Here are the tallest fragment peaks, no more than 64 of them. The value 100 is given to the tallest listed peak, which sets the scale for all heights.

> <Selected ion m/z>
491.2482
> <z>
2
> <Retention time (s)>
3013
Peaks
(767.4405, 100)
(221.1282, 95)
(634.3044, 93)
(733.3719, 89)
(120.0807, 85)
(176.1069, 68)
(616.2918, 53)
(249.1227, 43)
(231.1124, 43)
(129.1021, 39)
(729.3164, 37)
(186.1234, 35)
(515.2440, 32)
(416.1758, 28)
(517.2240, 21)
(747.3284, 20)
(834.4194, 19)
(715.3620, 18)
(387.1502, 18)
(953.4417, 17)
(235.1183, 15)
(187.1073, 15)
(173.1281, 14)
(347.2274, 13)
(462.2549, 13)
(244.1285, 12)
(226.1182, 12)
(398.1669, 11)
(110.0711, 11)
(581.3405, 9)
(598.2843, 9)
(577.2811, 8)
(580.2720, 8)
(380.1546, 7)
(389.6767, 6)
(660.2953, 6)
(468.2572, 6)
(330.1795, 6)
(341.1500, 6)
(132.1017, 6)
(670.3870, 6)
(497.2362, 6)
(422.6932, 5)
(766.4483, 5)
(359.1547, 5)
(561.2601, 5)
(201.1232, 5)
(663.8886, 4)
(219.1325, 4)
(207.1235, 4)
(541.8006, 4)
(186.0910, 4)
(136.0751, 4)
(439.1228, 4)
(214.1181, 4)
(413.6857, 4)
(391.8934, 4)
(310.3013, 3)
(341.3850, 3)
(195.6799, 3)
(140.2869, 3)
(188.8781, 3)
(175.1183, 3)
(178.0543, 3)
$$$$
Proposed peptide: FTVGDDKTV
Conf.: firm
Lower-ranked matches: -
Molecular formula: C43H68N10O16; Precursor error: +0.4 ppm; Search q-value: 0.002; From protein: DDB1- and CUL4-associated factor 13 (DCAF13, Q9NV06); Position in protein: 125-133; Organism: Homo sapiens; Observed mass: 980.482 Da; Order not shown by the fragments: T8-V9
Peak labels: 120.0807 = immonium F, 201.1232 = y2-H2O, 219.1325 = y2, 221.1282 = a2, 231.1124 = b2-H2O, 244.1285 = internal DK, 249.1227 = b2, 330.1795 = b3-H2O, 347.2274 = y3, 359.1547 = internal DDK, 387.1502 = internal VGDD, 416.1758 = internal GDDK, 462.2549 = y4, 577.2811 = y5, 616.2918 = y6-H2O, 634.3044 = y6, 715.3620 = y7-H2O, 733.3719 = y7, 834.4194 = y8

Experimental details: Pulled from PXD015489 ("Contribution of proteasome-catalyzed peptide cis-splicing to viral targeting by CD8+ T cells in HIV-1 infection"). The sample derives from Homo sapiens. Conditions of this sample: strain: CD4.221 HLA-C*03:03 transfectant; material: B cell line cells; treatment: HIV-1 NL4-3 infection; extract: HLA class I-bound peptides (W6/32 immunoprecipitation). No enzymatic digestion preceded the measurement of these peptides. Mass spectrometer used: Orbitrap Fusion Lumos.